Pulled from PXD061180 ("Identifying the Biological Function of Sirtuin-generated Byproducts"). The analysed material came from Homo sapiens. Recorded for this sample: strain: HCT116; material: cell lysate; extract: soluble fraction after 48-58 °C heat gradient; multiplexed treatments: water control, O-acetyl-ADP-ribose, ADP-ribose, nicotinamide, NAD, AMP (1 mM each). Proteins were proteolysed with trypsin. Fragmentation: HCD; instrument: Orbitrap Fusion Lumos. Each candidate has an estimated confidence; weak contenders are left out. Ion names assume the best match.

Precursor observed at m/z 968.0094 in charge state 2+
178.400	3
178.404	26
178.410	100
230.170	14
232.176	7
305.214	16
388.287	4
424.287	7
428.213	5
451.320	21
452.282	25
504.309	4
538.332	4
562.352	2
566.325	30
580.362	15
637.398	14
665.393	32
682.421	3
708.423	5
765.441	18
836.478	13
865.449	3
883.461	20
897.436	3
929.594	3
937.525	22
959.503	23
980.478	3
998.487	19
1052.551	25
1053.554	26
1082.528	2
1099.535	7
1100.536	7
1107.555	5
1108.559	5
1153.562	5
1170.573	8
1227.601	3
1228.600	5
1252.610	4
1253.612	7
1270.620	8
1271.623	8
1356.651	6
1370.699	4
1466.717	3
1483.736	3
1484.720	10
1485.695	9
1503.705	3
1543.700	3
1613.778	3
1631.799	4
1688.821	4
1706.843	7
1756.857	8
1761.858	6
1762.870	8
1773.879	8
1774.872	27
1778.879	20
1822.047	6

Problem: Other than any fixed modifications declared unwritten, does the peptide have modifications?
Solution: Yes. Modification list: a TMTpro tag on the N-terminus, dioxidation on W4 and a TMTpro tag on K11.

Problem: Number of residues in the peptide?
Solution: The peptide has 11 residues.

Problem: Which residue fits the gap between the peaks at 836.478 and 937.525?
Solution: The residue matching the gap of 101.047 is threonine (T), residue mass 101.048.

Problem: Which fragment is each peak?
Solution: 451.320 y1 +K[TMTpro], 580.362 y2 +E, 708.423 y3 +Q, 765.441 y4 +G, 836.478 y5 +A, 937.525 y6 +T, 1052.551 y7 +D, 1270.620 y8 +W[Dioxidation], 1483.736 y10 +NV, 452.282 b1 +[TMTpro]-F, 566.325 b2 +N, 665.393 b3 +V, 883.461 b4 +W[Dioxidation], 998.487 b5 +D, 1099.535 b6 +T, 1170.573 b7 +A, 1227.601 b8 +G, 562.352 y2-H2O, 1252.610 y8-H2O, 1466.717 y10-NH3, 865.449 b4-H2O, 980.478 b5-H2O, 424.287 a1, 538.332 a2, 637.398 a3, 305.214 whole tag, 1053.554 y7 M+1, 1100.536 b6 M+1, 1228.600 b8 M+1, 1271.623 y8 M+1

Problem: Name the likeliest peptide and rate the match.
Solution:
* [TMTpro]-FNVW[Dioxidation]DTAGQEK[TMTpro], high

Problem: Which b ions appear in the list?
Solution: b1, b2, b3, b4, b5, b6, b7 and b8.

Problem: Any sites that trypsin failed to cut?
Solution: None.

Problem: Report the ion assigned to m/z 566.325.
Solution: The ion b2 gives the peak at m/z 566.325; it corresponds to the first 2 residues (FN), charge 1+.